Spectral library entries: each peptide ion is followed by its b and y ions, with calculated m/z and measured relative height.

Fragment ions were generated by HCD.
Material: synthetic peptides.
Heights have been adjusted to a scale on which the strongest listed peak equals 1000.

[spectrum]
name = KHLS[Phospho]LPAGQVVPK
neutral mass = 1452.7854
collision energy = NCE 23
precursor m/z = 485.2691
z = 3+
147.113|70 y1
244.166|470 y2
266.161|40 b2
314.195|40 y6++
330.167|20 b5++
343.234|120 y3
378.694|100 b6++
379.245|70 b3
398.240|1000 y8++
414.212|110 b7++
442.302|140 y4
442.723|40 b8++
454.782|40 y9++
506.752|130 b9++
546.244|20 b4
556.287|170 b10++
570.361|80 y5
605.821|80 b11++
627.382|510 y6
659.328|220 b5
663.352|30 y12++
698.420|360 y7
795.472|240 y8
827.418|90 b7
884.439|20 b8
1012.498|40 b9
1111.566|30 b10

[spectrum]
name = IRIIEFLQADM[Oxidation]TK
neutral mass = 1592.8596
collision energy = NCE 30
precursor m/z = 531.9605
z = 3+
147.113|40 y1
248.160|50 y2
270.192|20 b2
291.134|20 y5++
313.205|30 b5++
355.163|40 y6++
383.277|30 b3
386.739|60 b6++
395.196|70 y3
411.705|30 y7++
443.281|20 b7++
496.361|80 b4
510.223|150 y4
581.260|510 y5
625.403|550 b5
709.319|410 y6
772.472|1000 b6
822.403|60 y7
885.556|230 b7
969.471|10 y8
1013.614|20 b8

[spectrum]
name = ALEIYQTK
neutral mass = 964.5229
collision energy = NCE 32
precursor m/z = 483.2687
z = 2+
147.113|60 y1
185.128|820 b2
248.160|380 y2
270.145|50 y4++
314.171|220 b3
376.219|240 y3
539.282|730 y4
652.366|560 y5
781.409|1000 y6
894.493|40 y7

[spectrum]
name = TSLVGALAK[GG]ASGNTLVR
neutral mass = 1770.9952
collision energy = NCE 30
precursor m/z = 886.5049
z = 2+
175.119|180 y1
189.087|110 b2
274.187|80 y2
302.171|380 b3
387.271|50 y3
401.239|100 b4
458.261|50 b5
488.319|80 y4
529.298|230 b6
530.299|110 y9++
565.817|80 y10++
602.362|60 y5
622.359|80 y11++
642.382|130 b7
657.878|50 y12++
659.383|270 y6
686.389|160 y13++
713.419|100 b8
735.923|210 y14++
746.416|580 y7
792.465|80 y15++
817.453|990 y8
835.981|20 y16++
955.557|100 b9
1026.594|60 b10
1059.591|730 y9
1113.626|60 b11
1130.628|1000 y10
1243.712|470 y11
1314.749|160 y12
1371.770|700 y13
1470.839|110 y14

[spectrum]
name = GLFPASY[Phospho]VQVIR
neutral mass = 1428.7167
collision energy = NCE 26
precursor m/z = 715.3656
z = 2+
171.113|20 b2
175.119|20 y1
288.203|10 y2
318.181|40 b3
508.252|10 y8++
515.330|10 y4
556.779|1000 y9++
614.398|10 y5
630.313|240 y10++
857.428|20 y6
944.460|60 y7
1015.497|40 y8
1112.550|210 y9

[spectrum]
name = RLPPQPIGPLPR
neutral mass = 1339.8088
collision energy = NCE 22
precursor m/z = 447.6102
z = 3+
175.119|10 y1
184.126|170 b3++
232.653|130 b4++
241.658|70 y4++
270.169|40 y5++
270.192|130 b2
272.172|30 y2
296.682|310 b5++
345.208|150 b6++
367.245|130 b3
375.237|610 y7++
385.256|10 y3
401.750|40 b7++
430.261|50 b8++
464.298|10 b4
482.309|270 y4
536.319|30 y10++
539.330|900 y5
592.357|1000 b5
652.414|110 y6
749.467|700 y7
802.493|20 b7
859.515|20 b8

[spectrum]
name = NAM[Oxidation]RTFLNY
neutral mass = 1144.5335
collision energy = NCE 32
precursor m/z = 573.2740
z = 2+
182.081|650 y1
186.087|130 b2
295.639|50 b5++
296.124|400 y2
333.123|40 b3
369.174|80 b6++
409.208|30 y3
425.716|40 b7++
482.737|40 b8++
489.224|100 b4
590.271|180 b5
737.340|770 b6
813.425|80 y6
850.424|1000 b7
960.461|220 y7
964.467|360 b8

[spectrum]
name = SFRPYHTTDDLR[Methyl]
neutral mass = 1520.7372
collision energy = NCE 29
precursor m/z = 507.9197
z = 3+
189.135|110 y1
235.108|30 b2
302.219|1000 y2
367.688|30 y6++
391.209|100 b3
394.696|450 b6++
417.246|100 y3
436.217|150 y7++
445.219|270 b7++
495.743|30 b8++
532.273|180 y4
553.257|70 b9++
566.275|30 y9++
610.770|400 b10++
633.320|460 y5
644.326|50 y10++
651.325|480 b5
717.860|30 y11++
734.368|530 y6
788.384|210 b6

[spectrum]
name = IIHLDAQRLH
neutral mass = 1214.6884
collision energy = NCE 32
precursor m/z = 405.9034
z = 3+
156.077|450 y1
227.175|50 b2
269.161|70 y2
312.682|160 y5++
364.234|160 b3
370.196|110 y6++
425.262|100 y3
426.738|370 y7++
474.275|40 b8++
495.267|560 y8++
553.320|130 y4
624.358|440 y5
739.385|1000 y6
852.469|600 y7

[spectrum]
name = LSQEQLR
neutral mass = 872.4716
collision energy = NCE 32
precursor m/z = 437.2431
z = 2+
175.119|170 y1
201.123|110 b2
288.203|90 y2
337.185|10 y5++
380.701|10 y6++
416.262|190 y3
545.304|450 y4
673.363|590 y5
760.395|1000 y6